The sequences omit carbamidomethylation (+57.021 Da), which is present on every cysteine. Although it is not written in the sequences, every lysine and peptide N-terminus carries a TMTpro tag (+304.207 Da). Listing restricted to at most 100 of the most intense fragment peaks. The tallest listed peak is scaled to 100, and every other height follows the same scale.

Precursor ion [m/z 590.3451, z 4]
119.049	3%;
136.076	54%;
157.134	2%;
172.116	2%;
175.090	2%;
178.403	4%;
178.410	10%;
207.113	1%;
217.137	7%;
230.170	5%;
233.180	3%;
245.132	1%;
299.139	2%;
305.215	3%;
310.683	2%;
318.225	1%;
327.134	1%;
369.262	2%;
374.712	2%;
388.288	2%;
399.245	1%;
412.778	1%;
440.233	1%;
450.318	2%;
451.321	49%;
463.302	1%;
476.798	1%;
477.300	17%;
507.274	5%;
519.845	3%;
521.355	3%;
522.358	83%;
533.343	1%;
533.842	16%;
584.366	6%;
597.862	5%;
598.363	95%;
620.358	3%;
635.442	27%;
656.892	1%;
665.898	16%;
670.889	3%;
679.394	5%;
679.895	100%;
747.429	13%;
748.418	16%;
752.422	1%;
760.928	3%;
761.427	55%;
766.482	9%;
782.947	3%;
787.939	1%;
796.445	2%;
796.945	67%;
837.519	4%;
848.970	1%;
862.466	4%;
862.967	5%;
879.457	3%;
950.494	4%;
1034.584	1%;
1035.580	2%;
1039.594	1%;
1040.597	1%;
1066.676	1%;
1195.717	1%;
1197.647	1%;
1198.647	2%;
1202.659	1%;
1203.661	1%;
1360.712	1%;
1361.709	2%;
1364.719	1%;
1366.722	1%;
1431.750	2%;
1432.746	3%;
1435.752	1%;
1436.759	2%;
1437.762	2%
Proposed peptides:
#1 KSEIEYYAMLAK - 0.99
PTMs: only the fixed ones; Formula: C90[13C]21H179N17[15N]6O29S; Bond coverage: 11 of 11; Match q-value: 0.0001; Precursor neutral mass: 2357.351 Da
Assigned peaks: {"imm(Y)": 136.08, "int. ML-CO": 217.14, "int. ML": 245.13, "int. YY-CO": 299.14, "whole tag": 305.22, "y3 2+": 318.23, "int. YY": 327.13, "b1 2+": 369.26, "b2 2+": 412.78, "y1": 451.32, "b3 2+": 477.30, "y2": 522.36, "b4 2+": 533.84, "b5 2+": 598.36, "y3": 635.44, "b6-H2O 2+": 670.89, "b6 2+": 679.90, "b7-H2O 2+": 752.42, "b7 2+": 761.43, "y4": 766.48, "b8-H2O 2+": 787.94, "b8 2+": 796.95, "y5": 837.52, "b9 2+": 862.47, "b9 2+ iso1": 862.97, "b4": 1066.68, "b5": 1195.72}

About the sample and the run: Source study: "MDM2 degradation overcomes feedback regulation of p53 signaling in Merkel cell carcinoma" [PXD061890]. Taxon: Homo sapiens. The protease used was trypsin. Instrument: Orbitrap Fusion Lumos; fragmentation: HCD.